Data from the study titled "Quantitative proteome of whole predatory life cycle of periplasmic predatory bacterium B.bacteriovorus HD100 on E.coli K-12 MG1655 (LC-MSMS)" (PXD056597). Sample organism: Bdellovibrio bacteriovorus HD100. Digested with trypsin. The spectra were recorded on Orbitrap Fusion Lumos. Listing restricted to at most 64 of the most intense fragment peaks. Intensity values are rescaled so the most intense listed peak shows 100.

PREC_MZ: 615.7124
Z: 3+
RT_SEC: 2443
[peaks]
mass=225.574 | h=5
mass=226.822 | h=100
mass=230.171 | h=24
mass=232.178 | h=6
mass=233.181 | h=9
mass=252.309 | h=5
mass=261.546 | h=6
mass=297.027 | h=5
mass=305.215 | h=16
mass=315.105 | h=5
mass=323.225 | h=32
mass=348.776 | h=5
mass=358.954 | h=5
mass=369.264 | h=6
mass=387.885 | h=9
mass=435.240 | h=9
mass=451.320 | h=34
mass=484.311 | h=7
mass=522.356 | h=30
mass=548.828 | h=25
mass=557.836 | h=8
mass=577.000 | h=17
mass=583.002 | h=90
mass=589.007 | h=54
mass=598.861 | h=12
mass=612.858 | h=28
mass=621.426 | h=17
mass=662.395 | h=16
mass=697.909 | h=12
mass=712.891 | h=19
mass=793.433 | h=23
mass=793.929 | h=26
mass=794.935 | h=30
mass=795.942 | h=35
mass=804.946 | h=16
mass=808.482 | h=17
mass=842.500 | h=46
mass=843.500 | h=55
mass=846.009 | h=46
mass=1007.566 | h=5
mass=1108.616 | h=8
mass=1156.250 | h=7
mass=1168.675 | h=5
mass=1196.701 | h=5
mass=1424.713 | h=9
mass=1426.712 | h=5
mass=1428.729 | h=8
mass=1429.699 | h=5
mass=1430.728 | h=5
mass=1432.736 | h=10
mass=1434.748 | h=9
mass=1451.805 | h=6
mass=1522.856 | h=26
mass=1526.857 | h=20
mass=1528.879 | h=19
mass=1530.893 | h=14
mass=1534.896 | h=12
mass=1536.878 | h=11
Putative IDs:
  [+304.2071]-K[+304.2071]TEEQVAK[+304.2071] (confident, 99%)
Precursor error: -1.9 ppm
Matched intensity: 18%
From protein: Putative multidrug efflux transporter (Bd1753, Q6MM86)
Protein positions: 107-114
Taxon: Bdellovibrio bacteriovorus
Measured neutral mass: 1844.115 Da
Order not shown by the fragments: none
Identified fragments: 451.320 [y1+], 522.356 [y2+], 612.858 [b5++], 548.828 [b4++], 621.426 [y3+], 662.395 [b6++], 305.215 [whole tag], 697.909 [b7++], 1108.616 [y7+], 484.311 [b3++], 369.264 [b1++], 1007.566 [y6+]